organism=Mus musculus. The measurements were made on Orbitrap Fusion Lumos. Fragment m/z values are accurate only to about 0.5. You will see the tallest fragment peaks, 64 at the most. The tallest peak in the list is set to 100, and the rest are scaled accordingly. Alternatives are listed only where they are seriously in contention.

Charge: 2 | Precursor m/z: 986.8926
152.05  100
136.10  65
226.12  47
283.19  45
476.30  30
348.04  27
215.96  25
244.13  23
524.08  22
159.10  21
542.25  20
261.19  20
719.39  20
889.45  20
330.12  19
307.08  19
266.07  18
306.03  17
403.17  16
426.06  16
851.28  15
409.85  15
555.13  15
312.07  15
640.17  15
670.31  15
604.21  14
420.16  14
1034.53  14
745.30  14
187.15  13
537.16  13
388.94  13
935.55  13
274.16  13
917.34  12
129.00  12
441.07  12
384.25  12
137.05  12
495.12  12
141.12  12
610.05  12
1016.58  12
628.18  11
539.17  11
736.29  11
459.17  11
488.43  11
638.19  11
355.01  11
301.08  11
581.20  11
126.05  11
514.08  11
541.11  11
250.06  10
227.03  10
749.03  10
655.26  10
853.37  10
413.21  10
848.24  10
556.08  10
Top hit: S(ph)VNEENGEVSEDQSQNK (prob. 0.55); else SVNEENGEVS(ph)EDQSQNK (prob. 0.45)
Protein match: Serine/threonine-protein kinase PRP4 homolog (Prp4k, Q61136); Taxon: Mus musculus; Precursor neutral mass: 1971.771 Da
Explained peaks (first sequence): 283.19 -> b3-H3PO4, 476.30 -> y4, 244.13 -> y2-NH3, 261.19 -> y2, 719.39 -> y6, 604.21 -> y5, 1034.53 -> y9, 935.55 -> y8, 736.29 -> b6-NH3, 655.26 -> b6-H3PO4, 848.24 -> y7